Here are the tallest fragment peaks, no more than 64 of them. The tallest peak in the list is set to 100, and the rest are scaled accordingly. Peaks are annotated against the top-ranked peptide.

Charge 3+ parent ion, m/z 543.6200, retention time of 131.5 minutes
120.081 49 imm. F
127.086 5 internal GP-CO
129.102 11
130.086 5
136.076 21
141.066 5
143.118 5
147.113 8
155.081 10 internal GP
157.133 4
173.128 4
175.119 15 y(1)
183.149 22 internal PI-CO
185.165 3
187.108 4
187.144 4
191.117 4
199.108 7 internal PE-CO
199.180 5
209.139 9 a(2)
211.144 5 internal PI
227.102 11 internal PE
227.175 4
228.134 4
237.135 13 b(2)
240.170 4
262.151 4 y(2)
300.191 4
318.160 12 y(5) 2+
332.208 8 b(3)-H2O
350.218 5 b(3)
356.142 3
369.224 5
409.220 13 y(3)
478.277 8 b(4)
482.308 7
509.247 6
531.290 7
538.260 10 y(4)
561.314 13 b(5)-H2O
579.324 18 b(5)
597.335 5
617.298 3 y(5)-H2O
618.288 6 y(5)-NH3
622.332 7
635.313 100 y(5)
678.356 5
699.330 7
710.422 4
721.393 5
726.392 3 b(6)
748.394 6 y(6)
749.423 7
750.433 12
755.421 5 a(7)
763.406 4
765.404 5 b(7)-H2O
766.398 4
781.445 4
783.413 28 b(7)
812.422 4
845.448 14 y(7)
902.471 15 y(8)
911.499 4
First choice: HVLQTFGPIPEFSR picked at isotope +1 (90%)
Modifications: none
Molecular formula: C76H114N20O20
Calculated monoisotopic mass: 1626.8518 Da
Explained intensity: 68%
Residues the ladder does not order: H1-V2

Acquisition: Sampled organism(s): Homo sapiens. Experimental condition: run type: fraction series; strain: HEK293; material: cells; dose: 250 µg peptide; fraction: 05. Peptides were generated by digestion with trypsin. Precursor fragmentation: HCD.